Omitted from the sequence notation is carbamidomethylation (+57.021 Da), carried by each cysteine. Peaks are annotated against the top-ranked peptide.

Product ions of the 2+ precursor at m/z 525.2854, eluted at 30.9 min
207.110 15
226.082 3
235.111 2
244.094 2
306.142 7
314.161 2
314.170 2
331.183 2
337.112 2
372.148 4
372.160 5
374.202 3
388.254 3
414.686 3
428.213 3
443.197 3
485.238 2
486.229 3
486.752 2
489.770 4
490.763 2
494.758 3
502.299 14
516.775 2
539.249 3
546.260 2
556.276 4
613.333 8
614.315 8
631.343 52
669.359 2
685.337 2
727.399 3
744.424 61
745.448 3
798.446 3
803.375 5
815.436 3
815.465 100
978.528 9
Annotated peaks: 207.110 = a_2+, 226.082 = int. EN-H2O, 235.111 = b_2+, 244.094 = int. EN, 306.142 = b_3+, 314.170 = int. AIE, 388.254 = y_3+, 428.213 = int. AIEN, 485.238 = int. IENQ, 489.770 = y_8++, 502.299 = y_4+, 516.775 = parent-NH3++, 613.333 = y_5-H2O+, 614.315 = y_5-NH3+, 631.343 = y_5+, 727.399 = y_6-NH3+, 744.424 = y_6+, 798.446 = y_7-NH3+, 815.465 = y_7+, 978.528 = y_8+
Possible peptides:
1. AYAIENQLK (prob. 99%)
Molecular formula: C47H76N12O15 | Calculated mass: 1048.5553 Da | Precursor error: +0.9 ppm | Explained intensity: 84% | Backbone bonds with an ion: 6 of 8 | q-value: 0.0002 | Species: Candidatus Lokiarchaeum

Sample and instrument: The material is from Candidatus Lokiarchaeum ossiferum. The sample: material: formaldehyde-crosslinked cell lysate; treatment: IgG beads (control); extract: immunoprecipitation, on-bead digest. Proteolytic enzyme: trypsin. Acquired on timsTOF HT.